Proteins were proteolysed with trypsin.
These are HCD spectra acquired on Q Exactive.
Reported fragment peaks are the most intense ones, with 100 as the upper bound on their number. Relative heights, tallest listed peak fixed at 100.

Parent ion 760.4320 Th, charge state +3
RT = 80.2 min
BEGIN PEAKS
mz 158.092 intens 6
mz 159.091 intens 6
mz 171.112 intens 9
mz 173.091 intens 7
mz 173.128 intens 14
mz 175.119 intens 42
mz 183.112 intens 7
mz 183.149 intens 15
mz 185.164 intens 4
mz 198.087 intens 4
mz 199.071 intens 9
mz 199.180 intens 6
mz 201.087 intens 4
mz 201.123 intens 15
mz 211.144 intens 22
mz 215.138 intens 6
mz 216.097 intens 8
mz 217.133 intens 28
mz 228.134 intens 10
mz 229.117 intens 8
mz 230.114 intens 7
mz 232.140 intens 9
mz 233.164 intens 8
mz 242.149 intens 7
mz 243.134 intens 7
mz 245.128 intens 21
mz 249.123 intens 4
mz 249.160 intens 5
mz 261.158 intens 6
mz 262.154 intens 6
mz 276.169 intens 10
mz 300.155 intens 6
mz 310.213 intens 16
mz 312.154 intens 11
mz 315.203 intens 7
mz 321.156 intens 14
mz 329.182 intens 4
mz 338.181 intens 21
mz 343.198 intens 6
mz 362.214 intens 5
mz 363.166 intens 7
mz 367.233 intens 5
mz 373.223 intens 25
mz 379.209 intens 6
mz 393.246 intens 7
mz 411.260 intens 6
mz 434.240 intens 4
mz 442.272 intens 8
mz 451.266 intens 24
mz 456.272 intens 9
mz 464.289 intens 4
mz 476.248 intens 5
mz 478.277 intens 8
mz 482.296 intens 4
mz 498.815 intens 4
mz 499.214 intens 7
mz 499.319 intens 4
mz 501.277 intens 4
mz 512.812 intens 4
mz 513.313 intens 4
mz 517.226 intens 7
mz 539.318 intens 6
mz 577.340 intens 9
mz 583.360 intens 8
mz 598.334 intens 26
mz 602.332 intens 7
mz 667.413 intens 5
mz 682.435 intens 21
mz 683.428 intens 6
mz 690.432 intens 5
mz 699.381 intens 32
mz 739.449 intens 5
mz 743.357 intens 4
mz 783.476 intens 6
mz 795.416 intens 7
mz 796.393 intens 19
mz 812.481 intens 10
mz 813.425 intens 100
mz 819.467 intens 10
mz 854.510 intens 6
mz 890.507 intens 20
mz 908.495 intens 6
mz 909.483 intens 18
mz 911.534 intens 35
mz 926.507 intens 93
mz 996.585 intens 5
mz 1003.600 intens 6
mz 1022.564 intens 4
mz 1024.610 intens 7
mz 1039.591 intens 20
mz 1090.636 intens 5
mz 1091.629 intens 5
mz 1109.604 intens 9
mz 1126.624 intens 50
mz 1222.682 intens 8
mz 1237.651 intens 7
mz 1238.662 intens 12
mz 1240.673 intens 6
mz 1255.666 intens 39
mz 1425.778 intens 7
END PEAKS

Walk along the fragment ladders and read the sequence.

The precursor appears at m/z 760.4320 with charge 3+; its neutral mass is 2278.274 Da.

Beginning at water plus a proton (19.018), read the y ions from the C-terminus:
y1 175.119: +156.101 = R
y2 338.181: +163.062 = Y
y3 451.266: +113.085 = L/I
y4 598.334: +147.068 = F
y5 699.381: +101.047 = T
y6 813.425: +114.044 = N
y7 926.507: +113.082 = L/I
y8 1039.591: +113.084 = L/I
y9 1126.624: +87.033 = S
y10 1255.666: +129.042 = E
y12 1425.778: +170.112 = perhaps A + V, or G + L/I (order unknown)
From the last y ion to the whole peptide (MH+): 853.50 = an unread stretch

The b-ion series, read from the N-terminus, with a start of 1.007 (one proton):
b2 245.128: +244.121 = perhaps F + P, or L/I + M (order unknown)
b3 373.223: +128.095 = K
b5 583.360: +210.137 = perhaps L/I + P (order unknown)
b7 783.476: +200.116 = perhaps L/I + S, or T + V (order unknown)
b8 854.510: +71.034 = A
b9 911.534: +57.024 = G
b10 1024.610: +113.076 = L/I

Putting the steps together: {244.121}K{210.137}{200.116}AGLESLLNTFLYR. This is not a full sequence. L = Leu or Ile.

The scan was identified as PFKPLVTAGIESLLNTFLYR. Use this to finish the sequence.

PF weighs 244.121, for the gap of 244.121.
PL weighs 210.137, for the gap of 210.137.
VT weighs 200.116, for the gap of 200.116.
Calculated mass 2278.273 Da; observed 2278.274 Da.

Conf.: confident
Ion assignments: y6 813.425, y7 926.507, y9 1126.624, y1 175.119, y10 1255.666, b9 911.534, y5 699.381, a2 217.133, y4 598.334, b3 373.223, y3 451.266, int PL 211.144, y2 338.181, b2 245.128, y8 1039.591, y6-NH3 796.393, y7-NH3 909.483, int PLV 310.213, int VT 201.123, int PL-CO 183.149, int VT-CO 173.128, y2-NH3 321.156, int LN 228.134, int FK 276.169, b9^2 456.272, int GI 171.112, y9-NH3 1109.604, b5 583.360, b12-H2O 1222.682, int FL-CO 233.164, int NT 216.097, int TAG 230.114, b10 1024.610, y12 1425.778, int VT-H2O 183.112, int AGI 242.149, y6-H2O 795.416, y10-H2O 1237.651, int IE 243.134, int TA 173.091, int NTF 363.166, int PLVTAG 539.318, int TAGI 343.198, int PLVT 411.260, b8 854.510, int FL 261.158, b7 783.476, y7-H2O 908.495, int IE-CO 215.138, y1-NH3 158.092, int GIE 300.155, int LNTF 476.248, int TF 249.123, b10^2 M+1 513.313, y3-NH3 434.240, int LNT 329.182, y8-NH3 1022.564, int PLVTA 482.296, b10^2 512.812, int NT-H2O 198.087